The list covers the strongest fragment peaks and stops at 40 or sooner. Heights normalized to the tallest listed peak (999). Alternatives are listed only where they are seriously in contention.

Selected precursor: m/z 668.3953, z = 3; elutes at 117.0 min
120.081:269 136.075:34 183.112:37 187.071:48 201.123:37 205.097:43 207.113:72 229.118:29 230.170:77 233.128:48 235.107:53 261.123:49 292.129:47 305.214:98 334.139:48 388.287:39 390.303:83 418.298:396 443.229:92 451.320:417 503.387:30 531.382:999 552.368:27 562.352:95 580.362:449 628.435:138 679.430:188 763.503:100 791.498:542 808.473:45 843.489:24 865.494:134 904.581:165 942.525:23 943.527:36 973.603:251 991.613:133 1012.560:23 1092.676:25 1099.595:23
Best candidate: (tmtpro)-IIPYLSFGEVEK(tmtpro)
Certainty: very high
PTMs: a TMTpro tag on the N-terminus and a TMTpro tag on K12
Molecular formula: C83[13C]14H153N15[15N]4O25
Precursor error: +0.2 ppm
Matched intensity: 94%
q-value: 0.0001
From protein: E3 ubiquitin-protein ligase UBR4 (Ubr4, A2AN08)
Annotated peaks:
120.081	imm F
136.075	imm Y
183.112	int(LS-H2O)
187.071	int(GE)
201.123	int(LS)
205.097	int(FG)
207.113	int(SF-CO)
229.118	int(EV)
233.128	int(PY-CO)
235.107	int(SF)
261.123	int(PY)
292.129	int(SFG)
305.214	whole tag
334.139	int(FGE)
390.303	a1
418.298	b1
451.320	y1
503.387	a2
531.382	b2
562.352	y2-H2O
580.362	y2
628.435	b3
679.430	y3
763.503	a4
791.498	b4
808.473	y4
865.494	y5
904.581	b5
973.603	b6-H2O
991.613	b6
1012.560	y6
1099.595	y7

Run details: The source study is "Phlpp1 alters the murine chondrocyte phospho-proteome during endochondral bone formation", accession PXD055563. organism=Mus musculus. Digestion: trypsin. Spectra from Orbitrap Fusion Lumos.